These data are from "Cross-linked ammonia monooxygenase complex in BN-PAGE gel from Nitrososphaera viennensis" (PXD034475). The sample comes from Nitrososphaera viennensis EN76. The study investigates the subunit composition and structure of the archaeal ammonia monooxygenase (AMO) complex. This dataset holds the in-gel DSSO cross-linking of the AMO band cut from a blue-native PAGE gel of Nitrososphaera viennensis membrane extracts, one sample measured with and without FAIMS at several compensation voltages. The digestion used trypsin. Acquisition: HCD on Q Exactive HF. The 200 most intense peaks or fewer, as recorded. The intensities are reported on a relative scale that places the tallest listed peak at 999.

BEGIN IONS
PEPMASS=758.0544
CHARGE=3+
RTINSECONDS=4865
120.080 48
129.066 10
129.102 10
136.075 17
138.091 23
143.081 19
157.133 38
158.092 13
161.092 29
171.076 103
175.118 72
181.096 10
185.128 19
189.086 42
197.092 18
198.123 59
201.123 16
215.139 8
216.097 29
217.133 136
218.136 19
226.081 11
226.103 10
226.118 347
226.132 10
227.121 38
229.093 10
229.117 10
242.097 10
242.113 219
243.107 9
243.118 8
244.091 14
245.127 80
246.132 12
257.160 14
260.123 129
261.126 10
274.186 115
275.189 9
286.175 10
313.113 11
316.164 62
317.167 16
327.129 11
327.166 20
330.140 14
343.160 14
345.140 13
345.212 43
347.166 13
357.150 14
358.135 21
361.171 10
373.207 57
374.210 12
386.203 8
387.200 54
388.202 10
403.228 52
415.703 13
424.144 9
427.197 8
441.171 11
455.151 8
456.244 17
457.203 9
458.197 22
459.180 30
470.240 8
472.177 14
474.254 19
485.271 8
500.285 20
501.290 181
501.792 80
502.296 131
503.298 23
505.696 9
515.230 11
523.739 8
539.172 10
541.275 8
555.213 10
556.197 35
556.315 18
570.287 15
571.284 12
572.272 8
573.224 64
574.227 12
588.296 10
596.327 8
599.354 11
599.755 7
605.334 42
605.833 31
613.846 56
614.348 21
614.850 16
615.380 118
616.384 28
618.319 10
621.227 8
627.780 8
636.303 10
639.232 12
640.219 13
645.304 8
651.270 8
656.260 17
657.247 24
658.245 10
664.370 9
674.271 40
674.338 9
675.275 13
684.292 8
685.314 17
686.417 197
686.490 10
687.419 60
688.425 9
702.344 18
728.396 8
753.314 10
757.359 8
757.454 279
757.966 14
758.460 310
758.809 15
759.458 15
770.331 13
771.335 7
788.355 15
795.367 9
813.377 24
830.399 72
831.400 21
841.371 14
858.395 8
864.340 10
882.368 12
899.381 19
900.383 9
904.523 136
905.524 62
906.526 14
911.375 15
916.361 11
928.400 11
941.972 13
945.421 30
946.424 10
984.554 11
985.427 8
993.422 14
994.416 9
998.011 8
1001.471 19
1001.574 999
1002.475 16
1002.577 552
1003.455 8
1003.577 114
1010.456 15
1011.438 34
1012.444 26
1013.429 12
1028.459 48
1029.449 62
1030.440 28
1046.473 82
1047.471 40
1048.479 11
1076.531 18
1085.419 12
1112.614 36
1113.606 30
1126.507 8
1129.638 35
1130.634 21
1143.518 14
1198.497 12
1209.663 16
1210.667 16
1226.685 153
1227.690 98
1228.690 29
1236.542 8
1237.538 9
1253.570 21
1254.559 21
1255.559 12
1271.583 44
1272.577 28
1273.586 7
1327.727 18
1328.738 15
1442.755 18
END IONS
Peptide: STAITNNQDTPQPFAAIVEVR [99%]
Modifications: none
Theoretical neutral mass: 2271.1495 Da
Error: -3.6 ppm
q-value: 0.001
From protein: Uncharacterized protein (NVIE_016740, A0A060HS03)
Protein positions: 1119-1139
Organism: Nitrososphaera viennensis
Cleavage: one end was not made by the enzyme
Ion assignments:
  175.118 y1
  274.186 y2
  403.228 y3
  615.380 y5
  686.417 y6
  904.523 y8
  1001.574 y9
  501.290 y9++
  1129.638 y10
  1226.685 y11
  613.846 y11++
  1327.727 y12
  664.370 y12++
  1442.755 y13
  189.086 b2
  260.123 b3
  373.207 b4
  474.254 b5
  588.296 b6
  702.344 b7
  830.399 b8
  945.421 b9
  1046.473 b10
  1143.518 b11
  1271.583 b12
  158.092 y1-NH3
  257.160 y2-NH3
  386.203 y3-NH3
  485.271 y4-NH3
  984.554 y9-NH3
  1112.614 y10-NH3
  556.315 y10-H2O++
  1209.663 y11-NH3
  605.334 y11-NH3++
  941.972 y17-NH3++
  998.011 y18-H2O++
  171.076 b2-H2O
  242.113 b3-H2O
  456.244 b5-H2O
  570.287 b6-H2O
  685.314 b7-NH3
  813.377 b8-NH3
  928.400 b9-NH3
  1028.459 b10-H2O
  1029.449 b10-NH3
  1126.507 b11-NH3
  1253.570 b12-H2O
  1254.559 b12-NH3
  161.092 a2
  345.212 a4
  143.081 int(AA)
  157.133 int(AI-CO)
  185.128 int(AI)
  198.123 int(PQ-CO)
  201.123 int(VE-CO)
  215.139 int(IT)
  216.097 int(TN)
  217.133 int(PF-CO)
  226.118 int(PQ)
  229.093 int(NN)
  229.117 int(VE)
  243.107 int(NQ)
  244.091 int(QD)
  245.127 int(PF)
  286.175 int(TAI)
  316.164 int(PFA)
  327.129 int(QDT-H2O)
  327.166 int(TPQ)
  330.140 int(TNN)
  345.140 int(QDT)
  357.150 int(NNQ)
  358.135 int(NQD)
  387.200 int(PFAA)
  458.197 int(TNNQ)
  459.180 int(NQDT)
  470.240 int(PQPF)
  472.177 int(NNQD)
  500.285 int(PFAAI)
  541.275 int(PQPFA)
  599.354 int(PFAAIV)
  120.080 Imm-F
  218.136 int(PF-CO) iso1
  227.121 int(PQ) iso1
  243.118 b3-H2O iso1
  246.132 int(PF) iso1
  261.126 b3 iso1
  275.189 y2 iso1
  317.167 int(PFA) iso1
  374.210 b4 iso1
  388.202 int(PFAA) iso1
  501.792 y9++ iso1
  605.833 y11-NH3++ iso1
  614.348 y11++ iso1
  614.850 y11++ iso2
  616.384 y5 iso1
  687.419 y6 iso1
  688.425 y6 iso2
  831.400 b8 iso1
  905.524 y8 iso1
  906.526 y8 iso2
  946.424 b9 iso1
  1002.577 y9 iso1
  1003.577 y9 iso2
  1047.471 b10 iso1
  1048.479 b10 iso2
  1130.634 y10 iso1
  1210.667 y11-NH3 iso1
  1227.690 y11 iso1
  1228.690 y11 iso2
  1255.559 b12-NH3 iso1
  1272.577 b12 iso1
  1273.586 b12 iso2
  1328.738 y12 iso1